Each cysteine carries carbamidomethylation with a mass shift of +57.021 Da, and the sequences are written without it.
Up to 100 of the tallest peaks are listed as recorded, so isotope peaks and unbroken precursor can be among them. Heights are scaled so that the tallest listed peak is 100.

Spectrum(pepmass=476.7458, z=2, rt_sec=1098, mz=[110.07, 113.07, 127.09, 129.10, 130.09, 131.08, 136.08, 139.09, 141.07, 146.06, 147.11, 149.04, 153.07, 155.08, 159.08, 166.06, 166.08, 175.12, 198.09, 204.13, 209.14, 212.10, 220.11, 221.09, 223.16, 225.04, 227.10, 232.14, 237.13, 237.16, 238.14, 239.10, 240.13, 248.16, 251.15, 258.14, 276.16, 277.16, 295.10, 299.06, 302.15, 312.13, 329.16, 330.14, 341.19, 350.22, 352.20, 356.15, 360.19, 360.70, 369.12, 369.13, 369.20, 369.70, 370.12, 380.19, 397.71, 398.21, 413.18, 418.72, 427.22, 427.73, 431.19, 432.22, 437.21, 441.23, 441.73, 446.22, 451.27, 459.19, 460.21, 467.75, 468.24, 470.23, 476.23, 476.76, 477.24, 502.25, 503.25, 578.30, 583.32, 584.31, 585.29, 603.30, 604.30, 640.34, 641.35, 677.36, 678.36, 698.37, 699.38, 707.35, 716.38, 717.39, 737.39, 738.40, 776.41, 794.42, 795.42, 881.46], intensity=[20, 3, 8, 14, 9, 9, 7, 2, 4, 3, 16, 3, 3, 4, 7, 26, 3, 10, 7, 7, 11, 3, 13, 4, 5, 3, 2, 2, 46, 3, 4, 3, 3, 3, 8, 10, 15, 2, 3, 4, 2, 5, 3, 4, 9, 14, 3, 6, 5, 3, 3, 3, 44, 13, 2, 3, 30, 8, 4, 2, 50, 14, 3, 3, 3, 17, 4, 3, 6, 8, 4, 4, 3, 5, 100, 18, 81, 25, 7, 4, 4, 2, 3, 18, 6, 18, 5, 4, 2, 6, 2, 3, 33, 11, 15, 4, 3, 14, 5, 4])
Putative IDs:
1. ASGPGLEHGK [secure]
Modified residues: none
Elemental formula: C40H65N13O14
Intensity explained: 32%
Bonds covered: 9 of 9
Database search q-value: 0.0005
Protein match: Filamin-B (FLNB, O75369)
Organism: Homo sapiens
Specificity: one end was not made by the enzyme
Stretches of unproven order: none
Fragment annotation:
mz,ion
147.11,y1
204.13,y2
341.19,y3
470.23,y4
583.32,y5
640.34,y6
737.39,y7
369.20,y7²⁺
794.42,y8
397.71,y8²⁺
881.46,y9
441.23,y9²⁺
159.08,b2
129.10,y1-H2O
130.09,y1-NH3
360.19,y7-H2O²⁺
776.41,y8-H2O
432.22,y9-H2O²⁺
141.07,b2-H2O
198.09,b3-H2O
131.08,a2
467.75,prec-H2O²⁺
468.24,prec-NH3²⁺
212.10,int(GPG)
380.19,int(LEH)
437.21,int(GLEH)
110.07,immonium H
360.70,y7-H2O²⁺ 13C
369.70,y7²⁺ 13C
398.21,y8²⁺ 13C
441.73,y9²⁺ 13C
641.35,y6 13C
738.40,y7 13C
795.42,y8 13C

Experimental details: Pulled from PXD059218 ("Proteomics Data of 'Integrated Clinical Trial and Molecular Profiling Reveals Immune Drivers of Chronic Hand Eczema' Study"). The analysed material came from Homo sapiens. The sample: material: skin. The peptides come from proteins digested with trypsin. MS2 spectra: HCD, acquired on Orbitrap Exploris 480.